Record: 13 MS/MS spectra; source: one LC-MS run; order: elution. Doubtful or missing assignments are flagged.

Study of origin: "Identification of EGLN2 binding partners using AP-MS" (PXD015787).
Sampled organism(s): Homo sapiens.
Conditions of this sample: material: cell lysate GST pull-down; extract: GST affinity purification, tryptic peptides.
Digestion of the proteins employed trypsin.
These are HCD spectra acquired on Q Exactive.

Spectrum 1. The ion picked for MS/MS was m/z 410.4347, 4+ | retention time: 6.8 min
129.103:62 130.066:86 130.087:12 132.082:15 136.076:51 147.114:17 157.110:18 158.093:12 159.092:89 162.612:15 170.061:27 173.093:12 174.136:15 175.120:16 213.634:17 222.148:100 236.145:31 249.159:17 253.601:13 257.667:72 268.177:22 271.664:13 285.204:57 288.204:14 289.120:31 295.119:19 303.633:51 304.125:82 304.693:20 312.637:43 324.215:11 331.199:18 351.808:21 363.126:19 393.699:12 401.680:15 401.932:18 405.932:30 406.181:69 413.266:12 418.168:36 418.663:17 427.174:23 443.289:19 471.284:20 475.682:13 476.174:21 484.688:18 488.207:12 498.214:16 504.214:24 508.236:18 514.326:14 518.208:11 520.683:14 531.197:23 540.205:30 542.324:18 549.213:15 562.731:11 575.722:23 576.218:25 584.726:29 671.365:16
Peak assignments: 147.11 y1 | 331.20 y3 | 427.17 y9++ | 484.69 y10++ | 549.21 y11++ | 584.73 y12++ | 285.20 b2 | 471.28 b3 | 236.15 b3++ | 542.32 b4 | 271.66 b4++ | 671.37 b5 | 393.70 b6++ | 351.81 b9+++ | 562.73 b10++ | 498.21 b14+++ | 129.10 y1-H2O | 130.09 y1-NH3 | 418.17 y9-H2O++ | 418.66 y9-NH3++ | 475.68 y10-H2O++ | 476.17 y10-NH3++ | 540.21 y11-H2O++ | 575.72 y12-H2O++ | 576.22 y12-NH3++ | 268.18 b2-NH3 | 518.21 b9-H2O++ | 443.29 a3 | 514.33 a4 | 405.93 precursor-H2O++++ | 406.18 precursor-NH3++++ | 159.09 immonium W
Potential peptides:
1. RKWAEDGGDAPSPSK with a calcium ion in place of two protons (+37.947 Da) (unlocalised) [strong, 90%]
Taxon: Homo sapiens

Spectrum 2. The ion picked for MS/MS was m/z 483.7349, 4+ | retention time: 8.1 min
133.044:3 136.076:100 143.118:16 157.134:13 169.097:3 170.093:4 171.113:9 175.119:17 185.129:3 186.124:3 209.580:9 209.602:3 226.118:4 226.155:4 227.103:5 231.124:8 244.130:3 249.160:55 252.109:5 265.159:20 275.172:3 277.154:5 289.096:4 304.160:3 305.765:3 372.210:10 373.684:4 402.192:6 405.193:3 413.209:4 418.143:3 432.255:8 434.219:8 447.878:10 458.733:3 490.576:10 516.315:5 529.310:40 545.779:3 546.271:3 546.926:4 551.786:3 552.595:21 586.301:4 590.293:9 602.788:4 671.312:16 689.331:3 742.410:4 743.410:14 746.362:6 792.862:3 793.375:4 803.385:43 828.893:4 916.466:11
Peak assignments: nothing assigned
Potential peptides: none found

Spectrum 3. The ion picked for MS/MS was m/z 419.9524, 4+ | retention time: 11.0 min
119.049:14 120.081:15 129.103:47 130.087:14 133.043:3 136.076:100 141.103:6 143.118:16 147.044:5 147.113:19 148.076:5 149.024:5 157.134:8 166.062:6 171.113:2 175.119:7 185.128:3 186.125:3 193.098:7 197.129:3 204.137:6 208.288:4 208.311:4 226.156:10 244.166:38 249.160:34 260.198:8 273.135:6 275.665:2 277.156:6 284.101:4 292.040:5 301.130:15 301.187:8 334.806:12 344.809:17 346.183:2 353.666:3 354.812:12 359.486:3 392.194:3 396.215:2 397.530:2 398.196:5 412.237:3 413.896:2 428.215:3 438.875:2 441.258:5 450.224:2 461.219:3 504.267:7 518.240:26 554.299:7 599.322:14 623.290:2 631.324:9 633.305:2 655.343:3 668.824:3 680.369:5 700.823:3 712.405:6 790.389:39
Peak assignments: 147.11 y1 | 244.17 y2 | 461.22 y4 | 518.24 y5 | 631.32 y6 | 700.82 y12++ | 277.16 b2 | 450.22 b7++ | 129.10 y1-H2O | 130.09 y1-NH3 | 226.16 y2-H2O | 668.82 y12-CH4SO++ | 249.16 a2 | 133.04 immonium C(cam) | 136.08 immonium Y
Potential peptides:
1. YIADK[+57.0215]HNM[+15.9949]LGGC[+57.0215]PK [very weak, 25%]
2. YIADKH[+57.0215]NM[+15.9949]LGGC[+57.0215]PK [very weak, 25%]
3. YIAD[+57.0215]KHNM[+15.9949]LGGC[+57.0215]PK [very weak, 15%]
4. [+57.0215]-YIADKHNM[+15.9949]LGGC[+57.0215]PK [very weak, 5%]
The peaks do not settle the modification site.

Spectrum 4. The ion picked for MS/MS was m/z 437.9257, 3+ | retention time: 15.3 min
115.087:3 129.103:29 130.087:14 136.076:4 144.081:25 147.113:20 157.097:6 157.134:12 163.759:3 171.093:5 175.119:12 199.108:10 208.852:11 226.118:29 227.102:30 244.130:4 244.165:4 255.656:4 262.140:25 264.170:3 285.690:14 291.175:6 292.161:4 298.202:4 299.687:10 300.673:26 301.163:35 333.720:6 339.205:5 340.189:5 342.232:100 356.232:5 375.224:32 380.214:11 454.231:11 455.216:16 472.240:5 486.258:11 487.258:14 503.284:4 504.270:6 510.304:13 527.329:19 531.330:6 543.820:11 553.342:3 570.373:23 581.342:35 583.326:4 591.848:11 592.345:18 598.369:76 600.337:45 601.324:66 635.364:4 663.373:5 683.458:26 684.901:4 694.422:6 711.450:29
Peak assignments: 147.11 y1 | 262.14 y2 | 375.22 y3 | 504.27 y4 | 601.32 y5 | 301.16 y5++ | 592.35 y10++ | 527.33 b4 | 264.17 b4++ | 598.37 b5 | 299.69 b5++ | 711.45 b6 | 356.23 b6++ | 583.33 b10++ | 129.10 y1-H2O | 130.09 y1-NH3 | 244.13 y2-H2O | 486.26 y4-H2O | 292.16 y5-H2O++ | 510.30 b4-NH3 | 255.66 b4-NH3++ | 581.34 b5-NH3 | 291.18 b5-NH3++ | 694.42 b6-NH3 | 570.37 a5 | 683.46 a6 | 199.11 internal PQ[+0.9840]-CO | 227.10 internal PQ[+0.9840] | 340.19 internal IPQ[+0.9840] | 455.22 internal PQ[+0.9840]ID
Potential peptides:
1. KRIEAIPQ[+0.9840]IDK [strong, 95%]
Formula: C58H102N16O18
Precursor mass error: -0.4 ppm
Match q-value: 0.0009
Taxon: Schistosoma japonicum

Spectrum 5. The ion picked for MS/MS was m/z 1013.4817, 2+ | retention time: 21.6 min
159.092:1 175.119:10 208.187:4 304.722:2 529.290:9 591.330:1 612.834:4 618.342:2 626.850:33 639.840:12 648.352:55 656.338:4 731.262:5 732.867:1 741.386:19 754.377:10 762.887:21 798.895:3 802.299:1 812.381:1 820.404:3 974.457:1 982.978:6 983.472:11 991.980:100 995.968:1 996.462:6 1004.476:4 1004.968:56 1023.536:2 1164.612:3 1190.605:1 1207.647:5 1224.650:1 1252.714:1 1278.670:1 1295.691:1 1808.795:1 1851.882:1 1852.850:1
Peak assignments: 175.12 y1 | 529.29 y4 | 1224.65 y10 | 612.83 y10++ | 1295.69 y11 | 648.35 y11++ | 762.89 y14++ | 820.40 y15++ | 731.26 b7 | 802.30 b8 | 1278.67 y11-NH3 | 639.84 y11-NH3++ | 754.38 y14-NH3++ | 1004.48 precursor-H2O++ | 1004.97 precursor-NH3++ | 159.09 immonium W
Potential peptides:
1. WAEDGGDAPSPSK[+43.0058]RPWAR [very weak, 35%]

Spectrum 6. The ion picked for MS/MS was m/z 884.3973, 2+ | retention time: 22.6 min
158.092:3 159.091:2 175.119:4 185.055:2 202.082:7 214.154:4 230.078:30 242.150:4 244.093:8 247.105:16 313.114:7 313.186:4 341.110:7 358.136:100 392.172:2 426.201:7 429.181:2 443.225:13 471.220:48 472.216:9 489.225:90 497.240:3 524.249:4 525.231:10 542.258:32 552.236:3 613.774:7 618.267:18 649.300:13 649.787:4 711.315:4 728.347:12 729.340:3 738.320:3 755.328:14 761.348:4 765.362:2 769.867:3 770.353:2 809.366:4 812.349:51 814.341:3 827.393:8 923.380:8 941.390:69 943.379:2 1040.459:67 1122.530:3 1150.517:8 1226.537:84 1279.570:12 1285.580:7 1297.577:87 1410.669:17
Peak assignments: 175.12 y1 | 392.17 y3 | 489.23 y4 | 618.27 y5 | 755.33 y6 | 812.35 y7 | 941.39 y8 | 1040.46 y9 | 1226.54 y10 | 613.77 y10++ | 1297.58 y11 | 1410.67 y12 | 769.87 y13++ | 230.08 b2 | 358.14 b3 | 471.22 b4 | 542.26 b5 | 1279.57 b11 | 158.09 y1-NH3 | 923.38 y8-H2O | 761.35 y13-NH3++ | 341.11 b3-NH3 | 524.25 b5-H2O | 525.23 b5-NH3 | 711.32 b6-NH3 | 202.08 a2 | 443.23 a4 | 214.15 internal QI-CO | 242.15 internal QI | 313.19 internal QIA | 472.22 internal WVEG | 159.09 immonium W
Potential peptides:
1. GD[+57.0215]QIAWVEGHEPGC[+57.0215]R [weak, 40%]
2. [+57.0215]-GDQIAWVEGHEPGC[+57.0215]R [very weak, 30%]
The peaks do not settle the modification site.

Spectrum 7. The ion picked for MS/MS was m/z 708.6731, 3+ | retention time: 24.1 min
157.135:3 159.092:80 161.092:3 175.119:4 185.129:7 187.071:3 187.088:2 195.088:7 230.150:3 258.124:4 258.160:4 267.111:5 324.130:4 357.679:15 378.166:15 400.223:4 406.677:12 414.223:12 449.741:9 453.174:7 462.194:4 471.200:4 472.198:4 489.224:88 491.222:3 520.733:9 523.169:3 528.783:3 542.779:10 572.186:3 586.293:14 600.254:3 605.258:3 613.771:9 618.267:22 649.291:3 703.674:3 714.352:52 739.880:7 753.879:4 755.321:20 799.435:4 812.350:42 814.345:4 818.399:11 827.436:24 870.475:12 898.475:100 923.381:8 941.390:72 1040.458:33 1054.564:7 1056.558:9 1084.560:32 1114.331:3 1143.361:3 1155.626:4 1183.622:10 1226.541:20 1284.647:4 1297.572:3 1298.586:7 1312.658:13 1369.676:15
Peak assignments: 175.12 y1 | 489.22 y4 | 618.27 y5 | 755.32 y6 | 378.17 y6++ | 812.35 y7 | 406.68 y7++ | 941.39 y8 | 471.20 y8++ | 1040.46 y9 | 520.73 y9++ | 1226.54 y10 | 613.77 y10++ | 1297.57 y11 | 649.29 y11++ | 586.29 b5 | 714.35 b6 | 357.68 b6++ | 827.44 b7 | 414.22 b7++ | 898.48 b8 | 449.74 b8++ | 1084.56 b9 | 542.78 b9++ | 1183.62 b10 | 1312.66 b11 | 1369.68 b12 | 753.88 b13++ | 818.40 b14++ | 472.20 y4-NH3 | 600.25 y5-H2O | 923.38 y8-H2O | 462.19 y8-H2O++ | 605.26 y10-NH3++ | 230.15 a2 | 870.48 a8 | 1056.56 a9 | 1155.63 a10 | 157.14 internal IA-CO | 185.13 internal IA | 187.07 internal EG | 195.09 internal GH | 258.12 internal AW | 267.11 internal HE | 324.13 internal EGH | 453.17 internal EGHE | 159.09 immonium W
Potential peptides:
1. [+57.0215]-SIRGDQIAWVEGHEPGC[+57.0215]R [weak, 45%]
2. SIRGD[+57.0215]QIAWVEGHEPGC[+57.0215]R [very weak, 20%]
The peaks do not settle the modification site.

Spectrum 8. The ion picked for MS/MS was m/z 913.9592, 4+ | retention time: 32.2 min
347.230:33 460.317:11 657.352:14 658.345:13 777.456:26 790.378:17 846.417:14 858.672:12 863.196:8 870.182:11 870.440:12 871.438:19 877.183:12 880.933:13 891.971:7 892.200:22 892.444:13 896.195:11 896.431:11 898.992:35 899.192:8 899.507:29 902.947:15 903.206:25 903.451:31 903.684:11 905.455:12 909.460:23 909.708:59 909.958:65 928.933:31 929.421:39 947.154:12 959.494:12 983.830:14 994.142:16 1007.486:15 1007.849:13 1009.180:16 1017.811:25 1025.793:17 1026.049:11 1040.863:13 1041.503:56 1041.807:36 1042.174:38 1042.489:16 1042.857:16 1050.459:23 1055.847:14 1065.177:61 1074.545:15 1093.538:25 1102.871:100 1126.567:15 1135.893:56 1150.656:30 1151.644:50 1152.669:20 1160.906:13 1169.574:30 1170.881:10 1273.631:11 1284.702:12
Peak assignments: 347.23 y3 | 460.32 y4 | 1284.70 y13 | 777.46 y15++ | 898.99 y18++ | 1040.86 y31+++ | 1074.55 y32+++ | 1160.91 y35+++ | 1273.63 b13 | 928.93 b19++ | 1050.46 b22++ | 790.38 b24+++ | 994.14 b30+++ | 1017.81 b31+++ | 1041.50 b32+++ | 1065.18 b33+++ | 1102.87 b34+++ | 1135.89 b35+++ | 1169.57 b36+++ | 909.46 precursor-H2O++++ | 909.71 precursor-NH3++++ | 909.96 precursor-NH3++++ 13C
Potential peptides:
1. ATATSTTASPLRDGFGGQDGGELRPLQSEGAAALVTK plus a sodium ion in place of a proton (+21.982 Da), site not determined [weak, 40%]

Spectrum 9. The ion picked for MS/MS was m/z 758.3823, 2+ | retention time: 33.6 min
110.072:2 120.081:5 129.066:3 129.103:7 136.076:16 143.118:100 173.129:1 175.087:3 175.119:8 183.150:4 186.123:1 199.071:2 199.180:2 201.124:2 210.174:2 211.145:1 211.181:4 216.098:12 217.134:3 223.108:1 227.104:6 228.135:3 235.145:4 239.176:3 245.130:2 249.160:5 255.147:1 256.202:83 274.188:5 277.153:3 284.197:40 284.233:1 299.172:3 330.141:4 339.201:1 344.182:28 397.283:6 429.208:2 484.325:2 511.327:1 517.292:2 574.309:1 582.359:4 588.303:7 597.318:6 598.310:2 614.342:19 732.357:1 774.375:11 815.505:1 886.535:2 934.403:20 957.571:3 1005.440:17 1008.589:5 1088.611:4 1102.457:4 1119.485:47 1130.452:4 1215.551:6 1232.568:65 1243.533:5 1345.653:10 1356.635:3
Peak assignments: 175.12 y1 | 274.19 y2 | 517.29 y4 | 614.34 y5 | 774.38 y6 | 934.40 y7 | 1005.44 y8 | 1119.49 y9 | 1232.57 y10 | 1345.65 y11 | 284.20 b2 | 397.28 b3 | 511.33 b4 | 582.36 b5 | 597.32 y5-NH3 | 1102.46 y9-NH3 | 1215.55 y10-NH3 | 143.12 a1 | 256.20 a2 | 228.14 internal LN | 299.17 internal LNA
Potential peptides:
1. [+57.0215]-ILLNAC[+57.0215]C[+57.0215]PGWVR [moderate, 80%]

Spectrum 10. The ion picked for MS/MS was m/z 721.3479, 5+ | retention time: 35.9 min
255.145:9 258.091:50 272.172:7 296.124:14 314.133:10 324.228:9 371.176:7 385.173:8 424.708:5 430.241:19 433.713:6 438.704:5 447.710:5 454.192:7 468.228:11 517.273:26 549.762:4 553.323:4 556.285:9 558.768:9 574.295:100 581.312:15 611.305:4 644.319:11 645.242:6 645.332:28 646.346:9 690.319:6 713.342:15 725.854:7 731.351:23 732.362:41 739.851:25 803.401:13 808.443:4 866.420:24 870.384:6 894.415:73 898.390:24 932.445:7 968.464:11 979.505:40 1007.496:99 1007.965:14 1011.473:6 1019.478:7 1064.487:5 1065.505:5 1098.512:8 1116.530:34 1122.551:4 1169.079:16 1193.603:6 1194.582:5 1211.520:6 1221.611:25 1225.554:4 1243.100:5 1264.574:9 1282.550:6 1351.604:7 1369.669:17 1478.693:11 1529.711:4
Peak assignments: 272.17 y2 | 430.24 y4 | 517.27 y5 | 574.30 y6 | 645.33 y7 | 732.36 y8 | 803.40 y9 | 932.45 y10 | 1019.48 y11 | 1116.53 y12 | 558.77 y12++ | 1369.67 y15 | 1529.71 y16 | 1169.08 y23++ | 644.32 b6 | 731.35 b7 | 894.42 b8 | 447.71 b8++ | 1007.50 b9 | 1264.57 b11 | 1243.10 b22++ | 1478.69 b27++ | 255.15 y2-NH3 | 556.29 y6-H2O | 1098.51 y12-H2O | 549.76 y12-H2O++ | 713.34 b7-H2O | 438.70 b8-H2O++ | 866.42 a8 | 979.51 a9 | 258.09 internal PC[+57.0215] | 296.12 internal PSE-H2O | 314.13 internal PSE | 324.23 internal PLL | 371.18 internal LPC[+57.0215] | 385.17 internal PSEA | 468.23 internal LPC[+57.0215]P | 581.31 internal PC[+57.0215]PLL | 645.24 internal PSYHC[+57.0215]
Potential peptides:
1. ARMGVESYLPC[+57.0215]PLLPSYHC[+57.0215]PGVPSEASAGSGTPR via the M+2 peak [very strong, 99%]
Formula: C155H242N44O49S3
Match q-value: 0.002
Taxon: Homo sapiens

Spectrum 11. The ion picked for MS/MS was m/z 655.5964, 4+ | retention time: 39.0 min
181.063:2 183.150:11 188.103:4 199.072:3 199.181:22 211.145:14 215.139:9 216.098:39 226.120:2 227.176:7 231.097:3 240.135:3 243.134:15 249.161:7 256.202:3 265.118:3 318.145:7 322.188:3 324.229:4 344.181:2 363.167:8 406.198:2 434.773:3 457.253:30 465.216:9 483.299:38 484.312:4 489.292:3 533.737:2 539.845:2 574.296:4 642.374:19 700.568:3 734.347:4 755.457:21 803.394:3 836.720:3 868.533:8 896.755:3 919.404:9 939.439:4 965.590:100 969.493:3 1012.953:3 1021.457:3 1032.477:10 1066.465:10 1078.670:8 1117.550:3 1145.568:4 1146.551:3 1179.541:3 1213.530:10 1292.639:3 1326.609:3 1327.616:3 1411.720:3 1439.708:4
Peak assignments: 457.25 y4 | 642.37 y5 | 755.46 y6 | 868.53 y7 | 434.77 y7++ | 965.59 y8 | 483.30 y8++ | 1078.67 y9 | 539.85 y9++ | 216.10 b2 | 363.17 b3 | 939.44 b8 | 199.07 b2-NH3 | 1021.46 b9-NH3 | 188.10 a2 | 183.15 internal LP-CO | 199.18 internal LL-CO | 211.15 internal LP | 215.14 internal EL-CO | 226.12 internal PQ | 227.18 internal LL | 231.10 internal TE | 243.13 internal EL | 324.23 internal LLP | 344.18 internal TEL
Potential peptides:
1. TNFFGTRDVC[+57.0215]TELLPLIK[+57.0215]PQGR [weak, 40%]

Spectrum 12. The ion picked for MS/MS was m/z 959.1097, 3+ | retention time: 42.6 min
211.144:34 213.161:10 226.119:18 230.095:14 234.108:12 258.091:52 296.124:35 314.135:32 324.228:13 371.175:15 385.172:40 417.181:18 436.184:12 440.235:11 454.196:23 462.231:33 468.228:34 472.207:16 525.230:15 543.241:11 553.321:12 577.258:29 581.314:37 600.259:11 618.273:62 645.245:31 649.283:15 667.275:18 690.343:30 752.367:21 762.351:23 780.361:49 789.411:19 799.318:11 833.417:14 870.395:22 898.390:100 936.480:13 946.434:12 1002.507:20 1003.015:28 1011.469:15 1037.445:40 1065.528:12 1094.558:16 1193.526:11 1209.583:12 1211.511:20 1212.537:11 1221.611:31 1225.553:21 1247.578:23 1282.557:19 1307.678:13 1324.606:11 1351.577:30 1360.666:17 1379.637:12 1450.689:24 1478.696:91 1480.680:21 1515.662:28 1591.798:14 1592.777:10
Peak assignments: 234.11 y3 | 618.27 y7 | 1515.66 y15 | 417.18 b4 | 667.28 b6 | 780.36 b7 | 1037.45 b9 | 1247.58 b11 | 1360.67 b12 | 600.26 y7-H2O | 762.35 b7-H2O | 752.37 a7
Potential peptides:
1. MGVESYLPC[+57.0215]PLLPSYHC[+57.0215]PGVPSEASAG [strong, 90%]
Formula: C126H191N31O40S3
Precursor mass error: +1.6 ppm
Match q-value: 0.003
Taxon: Homo sapiens

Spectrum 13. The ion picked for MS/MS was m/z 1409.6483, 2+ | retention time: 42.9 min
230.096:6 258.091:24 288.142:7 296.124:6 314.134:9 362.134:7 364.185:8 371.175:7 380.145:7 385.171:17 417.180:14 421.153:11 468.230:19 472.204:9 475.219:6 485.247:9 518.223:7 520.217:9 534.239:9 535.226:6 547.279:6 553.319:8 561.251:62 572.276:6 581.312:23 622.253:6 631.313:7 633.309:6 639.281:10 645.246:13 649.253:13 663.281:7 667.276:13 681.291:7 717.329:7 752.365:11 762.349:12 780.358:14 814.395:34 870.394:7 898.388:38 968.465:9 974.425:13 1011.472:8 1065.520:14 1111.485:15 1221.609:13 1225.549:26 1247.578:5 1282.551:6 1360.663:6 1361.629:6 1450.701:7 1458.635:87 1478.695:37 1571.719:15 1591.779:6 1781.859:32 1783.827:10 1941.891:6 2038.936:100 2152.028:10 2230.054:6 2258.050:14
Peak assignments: 561.25 y6 | 814.40 y9 | 974.43 y10 | 1111.49 y11 | 681.29 y13++ | 1458.64 y14 | 1571.72 y15 | 1781.86 y17 | 1941.89 y18 | 2038.94 y19 | 2152.03 y20 | 288.14 b3 | 417.18 b4 | 667.28 b6 | 780.36 b7 | 1247.58 b11 | 1360.66 b12 | 2258.05 b20 | 762.35 b7-H2O | 639.28 a6 | 752.37 a7 | 2230.05 a20 | 230.10 internal PC[+57.0215]-CO | 258.09 internal PC[+57.0215] | 296.12 internal PSE-H2O | 314.13 internal PSE | 362.13 internal ESY-H2O | 364.19 internal SYL | 371.18 internal LPC[+57.0215] | 380.15 internal ESY | 385.17 internal PSEA | 468.23 internal LPC[+57.0215]P | 472.20 internal PSEAS | 534.24 internal YLPC[+57.0215] | 581.31 internal PC[+57.0215]PLL | 645.25 internal PSYHC[+57.0215]
Potential peptides:
1. MGVESYLPC[+57.0215]PLLPSYHC[+57.0215]PGVPSEASA [very strong, 99%]
Formula: C124H188N30O39S3
Precursor mass error: +0.3 ppm
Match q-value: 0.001
Taxon: Homo sapiens